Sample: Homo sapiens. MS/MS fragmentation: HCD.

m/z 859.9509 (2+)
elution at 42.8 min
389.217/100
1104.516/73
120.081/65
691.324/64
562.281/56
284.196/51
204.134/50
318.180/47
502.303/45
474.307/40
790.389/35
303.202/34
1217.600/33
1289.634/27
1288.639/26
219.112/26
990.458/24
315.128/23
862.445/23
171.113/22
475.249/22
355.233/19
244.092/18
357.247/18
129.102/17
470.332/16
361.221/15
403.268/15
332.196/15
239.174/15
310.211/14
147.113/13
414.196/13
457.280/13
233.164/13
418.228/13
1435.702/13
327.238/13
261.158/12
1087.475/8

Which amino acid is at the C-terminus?
Lysine (K).

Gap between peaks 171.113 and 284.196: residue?
Difference 113.083, in line with leucine or isoleucine (L/I) (residue mass 113.084).

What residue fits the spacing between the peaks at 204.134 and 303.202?
The peaks are 99.068 apart, matching valine (V) with residue mass 99.068.

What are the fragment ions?
120.081 imm(F) | 129.102 y1-18 | 147.113 y1 | 171.113 b2 | 204.134 y2 | 219.112 internal-FA | 233.164 internal-IF-28 | 244.092 internal-NE | 261.158 internal-IF | 284.196 b3 | 303.202 y3 | 315.128 internal-NEA | 318.180 internal-GIF | 332.196 internal-IFA | 389.217 internal-GIFA | 414.196 internal-NEAV | 418.228 y4 | 474.307 a5 | 475.249 y5 | 502.303 b5 | 562.281 y6 | 691.324 y7 | 790.389 y8 | 1104.516 y11 | 1217.600 y12 | 1288.639 y13 | 1289.634 y13 isotope | 1435.702 y14

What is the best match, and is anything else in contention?
1. LGIFAINEAVESGDVGK 99%

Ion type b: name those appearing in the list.
b2, b3 and b5.

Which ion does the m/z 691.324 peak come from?
At m/z 691.324 the ion is y7, which denotes the last 7 residues (ESGDVGK), charge 1+.

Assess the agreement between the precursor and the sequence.
By calculation the m/z is 859.9516, which means an error of -0.8 ppm.

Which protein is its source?
Ras GTPase-activating-like protein IQGAP1 (IQGAP1, P46940), residues 625 to 641.